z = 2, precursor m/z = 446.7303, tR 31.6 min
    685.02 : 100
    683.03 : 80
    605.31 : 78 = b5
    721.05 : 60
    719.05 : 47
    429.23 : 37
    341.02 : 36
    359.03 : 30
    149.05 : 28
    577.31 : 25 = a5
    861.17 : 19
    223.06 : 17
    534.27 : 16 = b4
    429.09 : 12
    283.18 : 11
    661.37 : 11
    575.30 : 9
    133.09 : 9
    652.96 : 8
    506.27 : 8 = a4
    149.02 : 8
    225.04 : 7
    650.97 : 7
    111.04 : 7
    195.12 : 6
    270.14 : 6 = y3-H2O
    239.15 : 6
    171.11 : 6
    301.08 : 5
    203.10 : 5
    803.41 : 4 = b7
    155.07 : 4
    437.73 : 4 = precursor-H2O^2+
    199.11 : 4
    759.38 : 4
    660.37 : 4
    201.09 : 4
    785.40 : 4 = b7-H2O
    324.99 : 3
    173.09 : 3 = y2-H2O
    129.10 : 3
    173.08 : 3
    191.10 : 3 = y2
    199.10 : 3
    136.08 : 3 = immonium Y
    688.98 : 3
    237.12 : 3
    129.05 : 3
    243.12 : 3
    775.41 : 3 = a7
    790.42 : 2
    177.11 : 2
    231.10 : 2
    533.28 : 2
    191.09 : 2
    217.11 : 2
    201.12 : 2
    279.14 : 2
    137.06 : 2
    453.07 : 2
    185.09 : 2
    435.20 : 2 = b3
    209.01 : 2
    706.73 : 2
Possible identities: {"RDYVAPTA": "95%"}
Modifications: none; Precursor mass error: +1.1 ppm; Intensity explained: 20%; Bonds covered: 5 of 7; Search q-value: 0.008; Organism: Homo sapiens; Precursor neutral mass: 891.446 Da; Order not shown by the fragments: R1-Y3

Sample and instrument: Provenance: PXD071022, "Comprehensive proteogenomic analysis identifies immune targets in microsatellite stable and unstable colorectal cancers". Sampled organism(s): Homo sapiens. Conditions of this sample: material: primary tumor tissue (colon); clinical group: colorectal adenocarcinoma; extract: HLA class I peptides (W6/32 immunoprecipitation). The peptides were not produced by a protease digestion step. Note that the instrument was Orbitrap Ascend.